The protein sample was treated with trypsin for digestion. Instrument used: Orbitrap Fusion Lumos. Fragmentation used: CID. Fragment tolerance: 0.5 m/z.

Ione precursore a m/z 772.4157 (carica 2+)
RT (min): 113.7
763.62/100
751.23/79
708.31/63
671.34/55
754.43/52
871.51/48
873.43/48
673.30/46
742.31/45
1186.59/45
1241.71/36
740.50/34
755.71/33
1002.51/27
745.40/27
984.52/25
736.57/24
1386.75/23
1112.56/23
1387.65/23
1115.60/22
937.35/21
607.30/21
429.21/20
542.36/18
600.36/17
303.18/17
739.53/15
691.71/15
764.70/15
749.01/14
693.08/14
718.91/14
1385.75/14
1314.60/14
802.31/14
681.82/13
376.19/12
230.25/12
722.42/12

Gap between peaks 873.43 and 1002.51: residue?
Peak-to-peak difference 129.08; matches glutamate (E), residue mass 129.04.

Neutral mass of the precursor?
The calculation (m/z − 1.00728) × 2 returns 1542.817 Da.

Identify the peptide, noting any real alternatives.
[TMT6plex]-QALEAELQEQR, 99%

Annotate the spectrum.
303.18 (y2) | 429.21 (b2) | 542.36 (b3) | 671.34 (b4) | 673.30 (y5) | 742.31 (b5) | 763.62 (parent-H2O++) | 802.31 (y6) | 871.51 (b6) | 873.43 (y7) | 984.52 (b7) | 1002.51 (y8) | 1112.56 (b8) | 1115.60 (y9) | 1186.59 (y10) | 1241.71 (b9)

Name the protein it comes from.
Golgin subfamily A member 4 (Golga4, Q5U4E6), residues 765 to 775.

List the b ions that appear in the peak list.
b2, b3, b4, b5, b6, b7, b8 and b9.

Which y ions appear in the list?
y2, y5, y6, y7, y8, y9 and y10.

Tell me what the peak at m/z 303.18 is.
The identity of the m/z 303.18 peak is y2: the last 2 residues (QR), charge 1+.